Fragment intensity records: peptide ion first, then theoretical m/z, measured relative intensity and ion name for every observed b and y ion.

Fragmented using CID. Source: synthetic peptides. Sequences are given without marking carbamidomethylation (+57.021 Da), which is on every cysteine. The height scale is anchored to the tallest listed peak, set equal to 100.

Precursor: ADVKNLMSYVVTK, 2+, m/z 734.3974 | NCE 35
248.160 7 y2
286.140 3 b3
347.229 10 y3
348.700 2 y6²⁺
446.297 8 y4
470.762 1 y8²⁺
527.784 1 y9²⁺
528.278 17 b5
591.831 44 y10²⁺
609.361 11 y5
641.362 100 b6
661.345 1 b12²⁺
696.393 29 y6
698.879 4 y12²⁺
772.402 12 b7
827.433 48 y7
859.434 5 b8
940.517 52 y8
1022.498 5 b9
1121.566 10 b10
1182.655 6 y10
1220.634 12 b11
1321.682 5 b12

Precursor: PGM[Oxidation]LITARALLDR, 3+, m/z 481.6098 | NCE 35
155.081 4 b2
175.119 10 y1
302.117 10 b3
372.230 1 y6²⁺
403.230 3 y3
407.748 6 y7²⁺
415.201 7 b4
428.739 3 b8²⁺
458.272 18 y8²⁺
464.258 6 b9²⁺
514.814 49 y9²⁺
516.314 3 y4
520.800 3 b10²⁺
528.285 3 b5
571.356 38 y10²⁺
577.342 1 b11²⁺
587.351 3 y5
634.855 21 b12²⁺
644.874 28 y11²⁺
673.385 100 y12²⁺

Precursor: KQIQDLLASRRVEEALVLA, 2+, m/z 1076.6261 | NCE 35
370.245 2 b3
486.329 1 y5
498.303 3 b4
499.287 1 b9²⁺
500.295 1 y9²⁺
577.338 1 b10²⁺
578.346 4 y10²⁺
613.330 24 b5
655.389 10 b11²⁺
657.380 2 y12²⁺
704.923 4 b12²⁺
713.922 3 y13²⁺
726.414 7 b6
744.414 2 y7
769.444 58 b13²⁺
770.464 100 y14²⁺
827.978 6 y15²⁺
833.965 58 b14²⁺
839.499 11 b7
843.482 3 y8
869.484 15 b15²⁺
892.007 5 y16²⁺
910.536 11 b8
926.026 37 b16²⁺
948.549 13 y17²⁺
975.560 61 b17²⁺
997.568 3 b9
999.583 15 y9
1012.579 30 y18²⁺
1032.102 76 b18²⁺
1153.669 9 b10
1155.684 3 y10
1242.716 5 y11
1309.770 4 b11
1313.754 4 y12
1408.838 1 b12
1426.838 3 y13
1539.922 46 y14
1654.949 1 y15
1851.045 5 b16

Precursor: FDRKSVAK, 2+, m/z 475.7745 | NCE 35
147.113 12 y1
218.150 16 y2
263.103 4 b2
317.218 5 y3
344.727 92 y6²⁺
367.203 8 b6²⁺
402.722 25 b7²⁺
404.250 8 y4
419.204 11 b3
532.345 5 y5
547.299 11 b4
634.331 6 b5
688.446 3 y6
733.399 39 b6
803.473 5 y7
804.436 100 b7

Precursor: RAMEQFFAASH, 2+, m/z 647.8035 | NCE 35
228.146 1 b2
243.109 20 y2
314.146 10 y3
340.164 5 y6²⁺
359.186 3 b3
382.181 3 b6²⁺
385.183 11 y4
455.716 10 b7²⁺
468.714 3 y8²⁺
488.229 15 b4
491.234 14 b8²⁺
526.753 4 b9²⁺
532.251 12 y5
534.234 8 y9²⁺
570.269 11 b10²⁺
616.287 31 b5
679.320 5 y6
763.356 19 b6
807.378 6 y7
910.424 28 b7
936.421 2 y8
981.461 34 b8
1052.498 79 b9
1138.499 10 y10
1139.530 100 b10

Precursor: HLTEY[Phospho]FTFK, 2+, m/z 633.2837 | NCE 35
251.150 41 b2
294.181 3 y2
352.198 3 b3
395.229 2 y3
481.241 2 b4
486.697 3 b7²⁺
542.297 4 y4
560.231 4 b8²⁺
564.754 4 y8²⁺
724.270 2 b5
785.327 6 y5
871.339 2 b6
914.370 11 y6
972.386 4 b7
1015.417 100 y7
1119.455 16 b8
1128.501 70 y8

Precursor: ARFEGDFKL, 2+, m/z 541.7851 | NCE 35
228.146 1 b2
260.197 6 y2
407.265 52 y3
476.238 7 b8²⁺
504.257 9 b4
561.278 2 b5
579.314 4 y5
676.305 100 b6
823.373 62 b7
855.425 2 y7
951.468 6 b8